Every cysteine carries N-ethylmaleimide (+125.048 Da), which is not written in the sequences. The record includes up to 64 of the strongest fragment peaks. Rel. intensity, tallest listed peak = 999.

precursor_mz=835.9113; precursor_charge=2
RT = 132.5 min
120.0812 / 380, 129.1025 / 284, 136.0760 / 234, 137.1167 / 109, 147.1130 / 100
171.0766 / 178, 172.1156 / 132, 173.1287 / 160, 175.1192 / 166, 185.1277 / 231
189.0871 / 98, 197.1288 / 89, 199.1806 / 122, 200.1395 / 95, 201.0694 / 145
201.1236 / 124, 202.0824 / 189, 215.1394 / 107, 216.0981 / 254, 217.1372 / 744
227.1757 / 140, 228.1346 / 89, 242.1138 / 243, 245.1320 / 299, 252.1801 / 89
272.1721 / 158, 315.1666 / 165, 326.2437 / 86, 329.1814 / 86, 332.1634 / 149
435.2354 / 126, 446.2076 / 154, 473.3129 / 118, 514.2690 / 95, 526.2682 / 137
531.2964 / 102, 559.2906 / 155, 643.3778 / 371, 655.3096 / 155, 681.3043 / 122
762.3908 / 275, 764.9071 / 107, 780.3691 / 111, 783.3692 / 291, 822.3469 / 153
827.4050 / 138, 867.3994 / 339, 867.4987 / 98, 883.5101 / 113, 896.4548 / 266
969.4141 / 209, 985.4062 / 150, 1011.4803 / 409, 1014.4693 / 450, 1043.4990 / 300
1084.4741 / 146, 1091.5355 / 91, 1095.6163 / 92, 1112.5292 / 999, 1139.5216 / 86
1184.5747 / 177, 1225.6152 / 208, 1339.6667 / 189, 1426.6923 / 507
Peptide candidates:
1. MLSNLTDLQECIR(+10.01) (0.99)
PTMs: a heavy SILAC label on R13 | Monoisotopic mass: 1669.8043 Da | Bond coverage: 10 of 12 | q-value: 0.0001 | Neutral mass: 1669.808 Da | Order not shown by the fragments: M1-L2, C11-I12
Labelled peaks: 185.13 [y1 +R(+10.01)], 526.27 [y3 +CI], 655.31 [y4 +E], 783.37 [y5 +Q], 896.45 [y6 +L], 1011.48 [y7 +D], 1112.53 [y8 +T], 1225.62 [y9 +L], 1339.67 [y10 +N], 1426.69 [y11 +S], 245.13 [b2 +ML], 332.16 [b3 +S], 446.21 [b4 +N], 559.29 [b5 +L], 217.14 [a2], 531.30 [a5], 315.17 [internal-LSN], 329.18 [internal-NLT]

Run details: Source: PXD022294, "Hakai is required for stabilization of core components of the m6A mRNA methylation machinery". Organism: Drosophila melanogaster. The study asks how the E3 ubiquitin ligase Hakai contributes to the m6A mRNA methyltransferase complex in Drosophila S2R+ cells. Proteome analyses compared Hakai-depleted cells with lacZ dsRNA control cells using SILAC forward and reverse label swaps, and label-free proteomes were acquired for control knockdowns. Sample details: strain: S2R+; material: cells; silac mix: Hakai knockdown (heavy) vs lacZ control knockdown (light), forward. The protein sample was treated with trypsin for digestion. Fragmentation by HCD; spectra measured on Q Exactive Plus.